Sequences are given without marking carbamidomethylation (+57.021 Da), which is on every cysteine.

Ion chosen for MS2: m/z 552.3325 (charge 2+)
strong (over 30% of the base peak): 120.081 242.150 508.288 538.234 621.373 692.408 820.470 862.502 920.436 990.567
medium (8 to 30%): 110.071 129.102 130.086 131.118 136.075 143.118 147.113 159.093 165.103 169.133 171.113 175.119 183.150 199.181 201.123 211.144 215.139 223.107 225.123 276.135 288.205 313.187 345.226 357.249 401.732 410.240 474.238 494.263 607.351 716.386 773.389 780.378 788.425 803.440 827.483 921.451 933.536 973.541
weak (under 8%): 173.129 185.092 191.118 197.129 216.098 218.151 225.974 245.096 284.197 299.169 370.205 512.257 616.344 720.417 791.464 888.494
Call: LGIQAIYGIR (high)
PTMs: none
Theoretical neutral mass: 1102.6499 Da
Matched intensity: 36%
Backbone bonds with an ion: 9 of 9
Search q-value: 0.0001
Measured neutral mass: 1102.650 Da
Order not shown by the fragments: none
Peak identities: [(692.41, "y6"), (820.47, "y7"), (990.57, "y9"), (621.37, "y5"), (508.29, "y4"), (136.08, "imm Y"), (175.12, "y1"), (803.44, "y7-NH3"), (143.12, "a2"), (171.11, "b2"), (345.23, "y3"), (973.54, "y9-NH3"), (313.19, "internal IQA"), (288.21, "y2"), (370.21, "internal GIQA"), (299.17, "internal GIQ"), (284.20, "b3")]

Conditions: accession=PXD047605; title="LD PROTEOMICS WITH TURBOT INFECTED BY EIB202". Sample source (organism): Scophthalmus maximus. Conditions of this sample: material: liver lipid droplets; time: 48 hours post-injection; treatment: PBS injection (control). The sample was digested using trypsin. The peptide ions were fragmented by HCD; the mass spectrometer was Q Exactive HF.